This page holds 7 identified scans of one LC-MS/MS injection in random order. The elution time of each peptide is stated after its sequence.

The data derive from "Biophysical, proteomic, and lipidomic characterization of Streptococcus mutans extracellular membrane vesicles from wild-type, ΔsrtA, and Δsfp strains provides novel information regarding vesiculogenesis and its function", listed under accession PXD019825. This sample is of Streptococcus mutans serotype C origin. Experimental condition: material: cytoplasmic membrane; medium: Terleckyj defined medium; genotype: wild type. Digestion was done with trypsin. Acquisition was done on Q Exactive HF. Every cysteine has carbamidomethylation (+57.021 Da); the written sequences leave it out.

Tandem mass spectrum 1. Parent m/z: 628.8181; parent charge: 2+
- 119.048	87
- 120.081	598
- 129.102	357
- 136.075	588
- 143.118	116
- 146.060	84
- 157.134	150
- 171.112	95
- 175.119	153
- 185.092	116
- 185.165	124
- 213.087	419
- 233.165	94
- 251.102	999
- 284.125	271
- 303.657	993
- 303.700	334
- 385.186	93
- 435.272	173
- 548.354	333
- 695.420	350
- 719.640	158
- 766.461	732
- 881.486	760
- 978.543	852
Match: DYPDAFLLFR
Probability: 0.99
Matched peaks:
mz,ion
175.119,y1+ +R
435.272,y3+ +LF
548.354,y4+ +L
695.420,y5+ +F
766.461,y6+ +A
881.486,y7+ +D
978.543,y8+ +P
251.102,a2+
185.092,int(PD-CO)
213.087,int(PD)
284.125,int(PDA)
120.081,imm. F
136.075,imm. Y
RT (min): 115.7

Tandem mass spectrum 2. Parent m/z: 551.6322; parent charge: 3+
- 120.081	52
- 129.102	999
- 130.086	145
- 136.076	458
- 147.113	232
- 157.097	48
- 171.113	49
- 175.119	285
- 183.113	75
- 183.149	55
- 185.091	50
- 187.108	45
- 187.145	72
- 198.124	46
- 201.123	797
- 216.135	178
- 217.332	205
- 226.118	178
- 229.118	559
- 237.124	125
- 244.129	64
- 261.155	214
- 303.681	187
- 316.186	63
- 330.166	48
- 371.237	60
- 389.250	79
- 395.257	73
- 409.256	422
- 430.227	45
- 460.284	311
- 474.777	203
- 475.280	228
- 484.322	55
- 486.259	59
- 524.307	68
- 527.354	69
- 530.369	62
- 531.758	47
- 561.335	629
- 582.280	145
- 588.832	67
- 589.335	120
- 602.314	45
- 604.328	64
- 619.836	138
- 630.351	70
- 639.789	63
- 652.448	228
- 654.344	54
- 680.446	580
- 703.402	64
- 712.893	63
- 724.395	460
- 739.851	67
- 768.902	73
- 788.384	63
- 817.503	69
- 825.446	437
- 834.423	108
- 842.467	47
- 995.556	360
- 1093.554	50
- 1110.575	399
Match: VEVSKDGLTYTATLR
Probability: 0.99
Matched peaks:
mz,ion
175.119,y1+ +R
389.250,y3+ +TL
460.284,y4+ +A
561.335,y5+ +T
724.395,y6+ +Y
825.446,y7+ +T
995.556,y9+ +GL
1110.575,y10+ +D
619.836,y11++ +K
712.893,y13++ +VS
229.118,b2+ +VE
371.237,y3-H2O+
1093.554,y10-NH3+
654.344,y12-H2O++
768.902,y14-NH3++
201.123,a2+
171.113,int(GL)
187.108,int(VS)
198.124,int(SK-H2O)
216.135,int(SK)
244.129,int(KD)
430.227,int(VSKD)
136.076,imm. Y
RT (min): 50.7

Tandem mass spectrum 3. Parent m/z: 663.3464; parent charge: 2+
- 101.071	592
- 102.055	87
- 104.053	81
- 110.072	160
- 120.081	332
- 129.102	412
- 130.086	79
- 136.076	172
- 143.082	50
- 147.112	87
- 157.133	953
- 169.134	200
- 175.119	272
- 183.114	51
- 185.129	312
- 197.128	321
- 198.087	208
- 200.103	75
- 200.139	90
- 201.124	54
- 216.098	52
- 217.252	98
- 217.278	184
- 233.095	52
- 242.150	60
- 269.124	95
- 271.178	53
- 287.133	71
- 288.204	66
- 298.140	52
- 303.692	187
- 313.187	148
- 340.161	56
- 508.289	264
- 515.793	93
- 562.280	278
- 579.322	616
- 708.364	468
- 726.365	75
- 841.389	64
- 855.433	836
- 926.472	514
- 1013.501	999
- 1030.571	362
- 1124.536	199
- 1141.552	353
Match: AIQSAFEAGYLR
Probability: 0.99
Matched peaks:
mz,ion
175.119,y1+ +R
288.204,y2+ +L
508.289,y4+ +GY
579.322,y5+ +A
708.364,y6+ +E
855.433,y7+ +F
926.472,y8+ +A
1013.501,y9+ +S
1141.552,y10+ +Q
185.129,b2+ +AI
313.187,b3+ +Q
271.178,y2-NH3+
1124.536,y10-NH3+
562.280,y10-H2O++
157.133,a2+
198.087,int(QS-H2O)
216.098,int(QS)
242.150,int(IQ)
269.124,int(QSA-H2O)
287.133,int(QSA)
101.071,imm. Q
102.055,imm. E
120.081,imm. F
136.076,imm. Y
RT (min): 64.0

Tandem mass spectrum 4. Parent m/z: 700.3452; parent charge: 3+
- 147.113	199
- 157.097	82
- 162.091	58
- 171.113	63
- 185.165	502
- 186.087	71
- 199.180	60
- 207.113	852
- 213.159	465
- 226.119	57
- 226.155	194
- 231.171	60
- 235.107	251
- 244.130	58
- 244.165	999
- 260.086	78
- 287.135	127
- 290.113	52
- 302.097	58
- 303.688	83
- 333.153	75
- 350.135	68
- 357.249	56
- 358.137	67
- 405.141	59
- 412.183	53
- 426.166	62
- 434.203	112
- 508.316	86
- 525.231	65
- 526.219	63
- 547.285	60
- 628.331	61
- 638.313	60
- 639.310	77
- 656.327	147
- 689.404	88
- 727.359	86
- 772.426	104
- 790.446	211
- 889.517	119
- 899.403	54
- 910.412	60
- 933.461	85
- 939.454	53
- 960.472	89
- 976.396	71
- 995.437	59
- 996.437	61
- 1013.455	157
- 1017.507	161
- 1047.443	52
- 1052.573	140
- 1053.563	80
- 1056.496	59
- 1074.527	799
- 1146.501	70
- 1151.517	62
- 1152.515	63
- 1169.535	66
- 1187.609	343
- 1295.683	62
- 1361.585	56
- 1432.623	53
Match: YADGSYFDKYVTGQFIPK
Probability: 0.99
Matched peaks:
mz,ion
147.113,y1+ +K
244.165,y2+ +P
357.249,y3+ +I
689.404,y6+ +GQF
790.446,y7+ +T
889.517,y8+ +V
1052.573,y9+ +Y
1295.683,y11+ +DK
235.107,b2+ +YA
350.135,b3+ +D
1047.443,b9+
226.155,y2-H2O+
772.426,y7-H2O+
207.113,a2+
260.086,int(DGS)
287.135,int(TGQ)
333.153,int(GQF)
426.166,int(YFD)
434.203,int(TGQF)
Probable co-eluting peptide: VLIGGGMTYTFLK, charge 2, m/z 700.39; its peaks: b2+ 213.159, y4+ 508.316, y9+ 1017.507, y10+ 1074.527, y11+ 1187.609
RT (min): 89.9

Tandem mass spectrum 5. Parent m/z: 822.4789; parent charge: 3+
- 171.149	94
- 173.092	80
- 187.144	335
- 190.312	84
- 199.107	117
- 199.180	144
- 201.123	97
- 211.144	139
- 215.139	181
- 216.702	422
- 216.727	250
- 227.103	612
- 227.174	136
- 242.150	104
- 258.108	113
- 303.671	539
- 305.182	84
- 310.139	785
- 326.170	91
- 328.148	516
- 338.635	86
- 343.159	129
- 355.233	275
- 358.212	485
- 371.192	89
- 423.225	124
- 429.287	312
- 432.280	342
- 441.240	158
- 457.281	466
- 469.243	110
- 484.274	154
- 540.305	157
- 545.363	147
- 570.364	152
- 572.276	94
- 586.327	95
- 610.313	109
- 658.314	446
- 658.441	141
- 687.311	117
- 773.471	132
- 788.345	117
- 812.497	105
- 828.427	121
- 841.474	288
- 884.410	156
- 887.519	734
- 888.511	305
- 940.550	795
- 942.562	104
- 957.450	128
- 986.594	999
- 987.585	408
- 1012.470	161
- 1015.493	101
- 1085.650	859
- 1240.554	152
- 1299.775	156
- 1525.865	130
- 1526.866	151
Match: ILQEPLFVPETIVVNDLLTALK
Probability: 0.99
Matched peaks:
mz,ion
432.280,y4+
545.363,y5+ +L
658.441,y6+ +L
773.471,y7+ +D
887.519,y8+ +N
986.594,y9+ +V
1085.650,y10+ +V
1299.775,y12+ +TI
1525.865,y14+ +PE
227.174,b2+ +IL
355.233,b3+ +Q
484.274,b4+ +E
841.474,b7+ +PLF
940.550,b8+ +V
199.180,a2+
310.139,int(PET-H2O)
326.170,int(VPE)
328.148,int(PET)
343.159,int(NDL)
358.212,int(PLF)
371.192,int(LQE)
457.281,int(PLFV)
1526.866,y14+ 13C
RT (min): 166.2

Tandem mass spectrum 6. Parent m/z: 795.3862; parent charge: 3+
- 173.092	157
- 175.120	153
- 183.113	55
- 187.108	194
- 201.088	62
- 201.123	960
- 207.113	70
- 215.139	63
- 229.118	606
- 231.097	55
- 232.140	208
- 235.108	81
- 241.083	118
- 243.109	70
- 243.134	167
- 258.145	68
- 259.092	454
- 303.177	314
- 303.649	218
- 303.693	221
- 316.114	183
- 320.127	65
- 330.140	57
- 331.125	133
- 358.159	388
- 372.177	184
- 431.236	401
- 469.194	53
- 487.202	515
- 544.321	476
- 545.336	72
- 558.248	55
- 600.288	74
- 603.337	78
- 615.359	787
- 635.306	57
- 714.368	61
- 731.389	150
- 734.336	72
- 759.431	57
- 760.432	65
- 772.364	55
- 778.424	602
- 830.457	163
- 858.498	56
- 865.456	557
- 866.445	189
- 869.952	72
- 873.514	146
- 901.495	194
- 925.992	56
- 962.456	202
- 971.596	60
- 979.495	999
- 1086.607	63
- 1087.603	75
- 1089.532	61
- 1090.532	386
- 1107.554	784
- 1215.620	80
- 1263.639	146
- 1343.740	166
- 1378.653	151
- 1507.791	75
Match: DLEEIATSFDGVQNSYALQAGR
Probability: 0.99
Matched peaks:
mz,ion
175.120,y1+ +R
232.140,y2+ +G
303.177,y3+ +A
431.236,y4+ +Q
544.321,y5+ +L
615.359,y6+ +A
778.424,y7+ +Y
865.456,y8+ +S
979.495,y9+ +N
1107.554,y10+ +Q
1263.639,y12+ +GV
1378.653,y13+ +D
229.118,b2+ +DL
358.159,b3+ +E
487.202,b4+ +E
600.288,b5+ +I
772.364,b7+ +AT
962.456,y9-NH3+
1089.532,y10-H2O+
1090.532,y10-NH3+
469.194,b4-H2O+
201.123,a2+
173.092,int(AT)
207.113,int(SF-CO)
215.139,int(LE-CO)
231.097,int(EE-CO)
235.108,int(SF)
241.083,int(EE-H2O)
243.109,int(QN)
243.134,int(LE)
259.092,int(EE)
320.127,int(FDG)
330.140,int(QNS)
372.177,int(LEE)
RT (min): 112.1

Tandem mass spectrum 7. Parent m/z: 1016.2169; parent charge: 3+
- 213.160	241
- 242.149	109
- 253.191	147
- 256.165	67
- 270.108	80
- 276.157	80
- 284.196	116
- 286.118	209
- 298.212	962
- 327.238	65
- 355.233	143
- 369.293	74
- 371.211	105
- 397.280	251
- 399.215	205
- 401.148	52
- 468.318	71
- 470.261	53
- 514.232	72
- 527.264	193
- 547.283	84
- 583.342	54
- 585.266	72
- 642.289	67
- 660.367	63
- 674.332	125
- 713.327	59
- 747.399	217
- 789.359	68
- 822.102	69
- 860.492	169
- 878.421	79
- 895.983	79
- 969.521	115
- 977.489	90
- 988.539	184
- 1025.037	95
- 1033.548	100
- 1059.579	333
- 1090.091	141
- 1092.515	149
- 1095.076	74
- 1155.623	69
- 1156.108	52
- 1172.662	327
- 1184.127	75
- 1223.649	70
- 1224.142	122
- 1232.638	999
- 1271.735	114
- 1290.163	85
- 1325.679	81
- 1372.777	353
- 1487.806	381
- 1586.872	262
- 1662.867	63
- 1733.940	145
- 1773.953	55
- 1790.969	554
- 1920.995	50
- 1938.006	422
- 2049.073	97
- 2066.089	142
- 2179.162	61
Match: AIIVADPGMLQFGFVDTVLAQLSLRDEK
Probability: 0.99
Matched peaks:
mz,ion
276.157,y2+ +EK
547.283,y4+ +RD
660.367,y5+ +L
747.399,y6+ +S
988.539,y8+ +QL
1059.579,y9+ +A
1172.662,y10+ +L
1271.735,y11+ +V
1372.777,y12+ +T
1487.806,y13+ +D
1586.872,y14+ +V
1733.940,y15+ +F
1790.969,y16+ +G
895.983,y16++
969.521,y17++ +F
2066.089,y18+ +Q
1033.548,y18++
2179.162,y19+ +L
1090.091,y19++
1184.127,y21++ +GM
1232.638,y22++ +P
1290.163,y23++ +D
1325.679,y24++ +A
298.212,b3+ +AII
397.280,b4+ +V
468.318,b5+ +A
583.342,b6+ +D
1920.995,y17-NH3+
2049.073,y18-NH3+
1025.037,y18-NH3++
1223.649,y22-H2O++
1224.142,y22-NH3++
213.160,int(IV)
242.149,int(LQ)
270.108,int(DPG)
284.196,int(IVA)
401.148,int(DPGM)
527.264,int(PGMLQ)
674.332,int(PGMLQF)
RT (min): 151.8